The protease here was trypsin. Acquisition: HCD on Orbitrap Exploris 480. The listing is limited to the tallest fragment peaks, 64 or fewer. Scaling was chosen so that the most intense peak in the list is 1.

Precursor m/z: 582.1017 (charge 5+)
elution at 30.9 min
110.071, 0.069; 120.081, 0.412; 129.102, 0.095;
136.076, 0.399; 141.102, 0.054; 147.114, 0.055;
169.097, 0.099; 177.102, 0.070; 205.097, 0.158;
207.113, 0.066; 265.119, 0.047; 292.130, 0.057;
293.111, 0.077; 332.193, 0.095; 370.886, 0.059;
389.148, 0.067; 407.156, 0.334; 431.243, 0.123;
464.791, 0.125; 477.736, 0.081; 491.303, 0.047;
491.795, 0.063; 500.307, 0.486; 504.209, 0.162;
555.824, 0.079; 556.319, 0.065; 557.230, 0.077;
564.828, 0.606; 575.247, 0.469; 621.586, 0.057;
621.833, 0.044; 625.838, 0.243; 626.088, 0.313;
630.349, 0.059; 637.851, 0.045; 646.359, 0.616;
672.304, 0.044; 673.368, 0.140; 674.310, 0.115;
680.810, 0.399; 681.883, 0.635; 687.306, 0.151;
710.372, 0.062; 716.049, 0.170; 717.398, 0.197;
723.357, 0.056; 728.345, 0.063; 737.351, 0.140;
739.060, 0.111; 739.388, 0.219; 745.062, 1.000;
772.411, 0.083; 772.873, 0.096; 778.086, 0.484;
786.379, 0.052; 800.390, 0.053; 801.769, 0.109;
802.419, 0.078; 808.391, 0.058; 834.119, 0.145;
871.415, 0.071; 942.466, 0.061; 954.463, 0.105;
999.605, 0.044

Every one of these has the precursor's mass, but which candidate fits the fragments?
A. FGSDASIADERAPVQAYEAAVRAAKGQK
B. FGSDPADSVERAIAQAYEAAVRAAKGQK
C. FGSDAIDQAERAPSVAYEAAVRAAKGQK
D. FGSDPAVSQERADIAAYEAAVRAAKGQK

FGSDPAVSQERADIAAYEAAVRAAKGQK, listed as D.

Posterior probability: 99%
Peak identities:
imm. F: 120.081
y1-H2O+: 129.102
imm. Y: 136.076
int PA-CO: 141.102
y1+: 147.114
int PA: 169.097
a2+: 177.102
b2+: 205.097
int YE-CO: 265.119
b3+: 292.130
int YE: 293.111
y3+: 332.193
b4-H2O+: 389.148
b4+: 407.156
y12+++: 431.243
y9++: 464.791
y10-NH3++: 491.795
y10++: 500.307
b5+: 504.209
y11-H2O++: 555.824
y11-NH3++: 556.319
b6-H2O+: 557.230
y11++: 564.828
b6+: 575.247
y18+++: 630.349
y12-NH3++: 637.851
y12++: 646.359
b13-NH3++: 672.304
y19+++: 673.368
b7+: 674.310
b13++: 680.810
y13++: 681.883
y20+++: 716.049
y14++: 717.398
b14-H2O++: 728.345
b14++: 737.351
y21+++: 745.062
b15++: 772.873
y22+++: 778.086
y23+++: 801.769
b16++: 808.391
y24+++: 834.119
y10+: 999.605